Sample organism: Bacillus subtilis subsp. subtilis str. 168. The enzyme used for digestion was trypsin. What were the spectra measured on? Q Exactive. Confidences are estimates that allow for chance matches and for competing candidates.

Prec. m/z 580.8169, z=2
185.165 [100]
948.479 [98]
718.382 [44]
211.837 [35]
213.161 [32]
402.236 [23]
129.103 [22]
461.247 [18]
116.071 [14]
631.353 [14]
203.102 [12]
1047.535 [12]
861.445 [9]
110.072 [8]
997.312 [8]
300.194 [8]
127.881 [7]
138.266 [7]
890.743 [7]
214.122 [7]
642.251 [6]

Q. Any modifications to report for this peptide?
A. Modified: yes (methylation on E4).

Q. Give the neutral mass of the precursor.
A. Take the m/z, subtract 1.00728, multiply what remains by 2, and you get 1159.619 Da.

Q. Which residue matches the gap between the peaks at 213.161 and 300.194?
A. Taking the difference yields 87.033, in agreement with serine (S), residue mass 87.032.

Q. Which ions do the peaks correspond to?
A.
a2: 185.165
y10: 948.479
y8: 718.382
b2: 213.161
y5: 461.247
y7: 631.353
y11: 1047.535
y9: 861.445
b3: 300.194

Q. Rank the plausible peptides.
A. IVSE(me)SGIGAGTR
Estimated confidence: highly likely

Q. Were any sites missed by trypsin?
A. No, none.

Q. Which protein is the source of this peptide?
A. Alanine--tRNA ligase (alaS, O34526), residues 684 to 695.

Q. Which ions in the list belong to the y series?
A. y5, y7, y8, y9, y10 and y11.